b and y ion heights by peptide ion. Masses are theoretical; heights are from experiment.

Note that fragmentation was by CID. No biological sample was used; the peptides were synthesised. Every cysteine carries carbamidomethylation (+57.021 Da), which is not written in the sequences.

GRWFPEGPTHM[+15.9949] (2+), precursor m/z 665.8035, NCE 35
214.130, 40 (b2)
303.112, 153 (y2)
344.142, 6 (y6^2)
387.190, 16 (b6^2)
392.668, 4 (y7^2)
400.209, 72 (b3)
404.160, 34 (y3)
415.701, 7 (b7^2)
464.227, 30 (b8^2)
466.203, 10 (y8^2)
501.213, 152 (y4)
514.751, 19 (b9^2)
547.278, 858 (b4)
558.234, 527 (y5)
559.242, 107 (y9^2)
583.281, 999 (b10^2)
637.293, 49 (y10^2)
644.330, 247 (b5)
687.277, 25 (y6)
773.373, 791 (b6)
784.329, 613 (y7)
830.394, 231 (b7)
927.447, 39 (b8)
931.398, 54 (y8)
1028.495, 376 (b9)
1117.477, 79 (y9)
1165.554, 137 (b10)

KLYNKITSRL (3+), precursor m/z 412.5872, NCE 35
132.102, 10 (y1)
188.121, 1 (y3^2)
203.128, 1 (b3^2)
238.645, 11 (y4^2)
242.186, 19 (b2)
260.150, 5 (b4^2)
288.203, 7 (y2)
295.187, 175 (y5^2)
324.197, 17 (b5^2)
359.235, 24 (y6^2)
375.235, 326 (y3)
380.739, 286 (b6^2)
405.250, 16 (b3)
416.256, 11 (y7^2)
431.263, 9 (b7^2)
476.283, 999 (y4)
497.788, 454 (y8^2)
519.293, 53 (b4)
552.830, 10 (b9^2)
554.330, 609 (y9^2)
589.367, 207 (y5)
647.388, 201 (b5)
717.462, 13 (y6)
760.472, 1 (b6)
831.505, 11 (y7)
994.568, 1 (y8)

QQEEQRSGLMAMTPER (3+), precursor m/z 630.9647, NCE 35
175.119, 2 (y1)
201.111, 8 (y3^2)
251.635, 12 (y4^2)
257.124, 9 (b2)
304.162, 11 (y2)
317.155, 2 (y5^2)
386.167, 14 (b3)
400.188, 45 (b6^2)
401.214, 121 (y3)
418.194, 51 (y7^2)
472.215, 18 (b8^2)
474.736, 7 (y8^2)
502.262, 147 (y4)
503.246, 71 (y9^2)
515.210, 12 (b4)
528.757, 45 (b9^2)
546.762, 68 (y10^2)
594.277, 75 (b10^2)
624.813, 999 (y11^2)
629.796, 2 (b11^2)
633.302, 6 (y5)
643.268, 16 (b5)
688.842, 47 (y12^2)
695.316, 42 (b12^2)
704.340, 173 (y6)
745.840, 38 (b13^2)
753.364, 36 (y13^2)
799.369, 12 (b6)
817.885, 65 (y14^2)
835.380, 96 (y7)
881.914, 48 (y15^2)
886.401, 13 (b7)
943.423, 1 (b8)
948.464, 7 (y8)
1005.486, 105 (y9)
1056.507, 8 (b9)
1092.518, 35 (y10)
1187.547, 2 (b10)
1258.584, 1 (b11)

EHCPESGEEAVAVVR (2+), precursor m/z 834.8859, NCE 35
267.109, 89 (b2)
274.187, 36 (y2)
372.224, 1 (y7^2)
373.256, 37 (y3)
399.148, 2 (b7^2)
427.139, 232 (b3)
444.293, 125 (y4)
465.256, 1 (y9^2)
508.772, 2 (y10^2)
524.192, 2 (b4)
543.361, 42 (y5)
563.709, 3 (b10^2)
573.293, 5 (y11^2)
613.243, 2 (b11^2)
614.398, 56 (y6)
621.820, 18 (y12^2)
648.762, 2 (b12^2)
653.235, 16 (b5)
698.296, 2 (b13^2)
701.835, 385 (y13^2)
740.267, 15 (b6)
743.441, 73 (y7)
770.365, 235 (y14^2)
797.288, 10 (b7)
872.484, 25 (y8)
926.331, 13 (b8)
929.505, 144 (y9)
1016.537, 118 (y10)
1055.373, 19 (b9)
1126.411, 8 (b10)
1145.580, 29 (y11)
1225.479, 46 (b11)
1242.632, 999 (y12)
1296.516, 20 (b12)
1395.584, 21 (b13)
1402.663, 274 (y13)
1494.653, 25 (b14)
1539.722, 1 (y14)

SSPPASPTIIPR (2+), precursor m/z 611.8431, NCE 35
175.071, 1 (b2)
175.119, 1 (y1)
272.124, 12 (b3)
272.172, 12 (y2)
369.177, 2 (b4)
385.256, 14 (y3)
392.240, 1 (y7^2)
427.758, 1 (y8^2)
440.214, 5 (b5)
476.285, 1 (y9^2)
498.340, 1 (y4)
524.811, 999 (y10^2)
527.246, 24 (b6)
568.327, 5 (y11^2)
599.388, 1 (y5)
624.299, 1 (b7)
696.440, 39 (y6)
725.346, 1 (b8)
783.472, 15 (y7)
838.430, 13 (b9)
854.509, 4 (y8)
951.515, 52 (b10)
951.562, 52 (y9)
1048.567, 6 (b11)
1048.615, 6 (y10)

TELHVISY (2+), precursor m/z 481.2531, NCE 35
182.081, 434 (y1)
231.098, 81 (b2)
241.124, 1 (b4^2)
269.113, 799 (y2)
290.658, 4 (b5^2)
344.182, 10 (b3)
347.200, 14 (b6^2)
366.208, 10 (y6^2)
382.197, 99 (y3)
390.716, 110 (b7^2)
430.729, 16 (y7^2)
580.309, 145 (b5)
618.325, 28 (y5)
693.393, 999 (b6)
731.409, 185 (y6)
780.425, 586 (b7)
860.451, 2 (y7)